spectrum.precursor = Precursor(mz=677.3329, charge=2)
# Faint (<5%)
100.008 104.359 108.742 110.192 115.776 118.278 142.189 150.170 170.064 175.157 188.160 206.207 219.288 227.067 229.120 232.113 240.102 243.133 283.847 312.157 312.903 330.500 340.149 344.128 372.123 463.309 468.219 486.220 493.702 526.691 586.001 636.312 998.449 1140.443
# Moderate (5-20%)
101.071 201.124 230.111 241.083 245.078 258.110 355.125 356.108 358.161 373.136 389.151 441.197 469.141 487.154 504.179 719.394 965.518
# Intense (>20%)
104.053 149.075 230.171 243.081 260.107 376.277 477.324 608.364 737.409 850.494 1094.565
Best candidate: MQEDIEMTK[TMT6plex] (confidence 0.99)
Modifications: a TMT 6/10/11-plex tag on K9
Error: -0.5 ppm
Backbone bonds with an ion: 7 of 8
Neutral mass: 1352.651 Da
Residues the ladder does not order: M1-Q2
Assigned peaks: 101.071 is imm Q, 104.053 is imm M, 201.124 is int(DI-CO), 227.067 is int(ED-H2O), 229.120 is int(DI), 230.171 is whole tag, 232.113 is a2, 243.081 is b2-NH3, 243.133 is int(IE), 245.078 is int(ED), 258.110 is int(QE), 260.107 is b2, 340.149 is int(EDI-H2O), 355.125 is int(QED-H2O), 358.161 is int(EDI), 372.123 is b3-NH3, 373.136 is int(QED), 376.277 is y1, 389.151 is b3, 477.324 is y2, 486.220 is int(QEDI), 487.154 is b4-NH3, 504.179 is b4, 608.364 is y3, 719.394 is y4-H2O, 737.409 is y4, 850.494 is y5, 965.518 is y6, 1094.565 is y7

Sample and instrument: In terms of species, the sample is from Mus musculus. Experimental condition: material: brain myelin; mixed conditions: wild type and FA2H knockout at 6, 13 and 17 months. Proteolytic enzyme: trypsin. Spectrometer: LTQ Orbitrap Velos. Fragments with a clear isotope pattern were recalculated as singly charged ions.